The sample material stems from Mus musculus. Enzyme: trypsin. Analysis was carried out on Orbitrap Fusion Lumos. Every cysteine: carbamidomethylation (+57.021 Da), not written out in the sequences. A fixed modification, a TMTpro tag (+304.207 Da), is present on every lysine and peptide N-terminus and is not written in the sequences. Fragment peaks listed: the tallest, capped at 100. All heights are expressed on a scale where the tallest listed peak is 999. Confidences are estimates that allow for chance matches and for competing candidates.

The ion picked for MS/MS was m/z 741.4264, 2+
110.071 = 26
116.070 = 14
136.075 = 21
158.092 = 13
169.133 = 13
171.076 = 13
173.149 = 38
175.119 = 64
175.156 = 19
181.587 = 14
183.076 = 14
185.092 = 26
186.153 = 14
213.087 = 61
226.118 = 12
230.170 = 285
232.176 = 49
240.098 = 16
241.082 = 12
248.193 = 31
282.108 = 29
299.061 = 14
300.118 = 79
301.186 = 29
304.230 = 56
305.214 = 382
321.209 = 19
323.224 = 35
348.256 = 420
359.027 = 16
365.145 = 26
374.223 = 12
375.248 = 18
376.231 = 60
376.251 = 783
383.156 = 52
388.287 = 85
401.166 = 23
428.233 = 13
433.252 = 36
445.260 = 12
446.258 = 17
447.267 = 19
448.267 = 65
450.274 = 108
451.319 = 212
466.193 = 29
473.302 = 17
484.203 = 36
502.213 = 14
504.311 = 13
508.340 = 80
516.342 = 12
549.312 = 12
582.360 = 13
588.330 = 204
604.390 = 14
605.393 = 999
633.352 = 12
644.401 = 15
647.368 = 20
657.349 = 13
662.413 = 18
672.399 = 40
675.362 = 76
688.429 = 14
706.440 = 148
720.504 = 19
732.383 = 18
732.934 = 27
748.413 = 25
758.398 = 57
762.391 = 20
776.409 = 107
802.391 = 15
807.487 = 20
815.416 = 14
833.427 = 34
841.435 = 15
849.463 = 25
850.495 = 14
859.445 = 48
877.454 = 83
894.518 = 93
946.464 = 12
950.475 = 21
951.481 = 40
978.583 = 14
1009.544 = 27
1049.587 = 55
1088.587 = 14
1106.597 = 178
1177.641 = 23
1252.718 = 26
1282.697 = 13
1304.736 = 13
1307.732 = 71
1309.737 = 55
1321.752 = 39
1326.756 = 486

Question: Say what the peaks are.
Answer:
y3+: 605.393
b1+: 376.251
a1+: 348.256
intact tag: 305.214
y1+: 451.319
b3+: 588.330
y8+: 1106.597
y4+: 706.440
b5+: 776.409
y6+: 894.518
b6+: 877.454
y2+: 508.340
PDS internal: 300.118
b4+: 675.362
PD internal: 213.087
b5-H2O+: 758.398
b6-H2O+: 859.445
PDS-H2O internal: 282.108
y7+: 1009.544
PD-CO internal: 185.092
a5+: 748.413
a6+: 849.463
PDST internal: 401.166
a4+: 647.368
y5+: 807.487
b2+: 473.302
y8-H2O+: 1088.587
y4-H2O+: 688.429
PDSTT internal: 502.213
b4-H2O+: 657.349

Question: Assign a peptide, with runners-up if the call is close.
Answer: APDSTTPGK [99%]

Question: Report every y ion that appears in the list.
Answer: y1, y2, y3, y4, y5, y6, y7 and y8.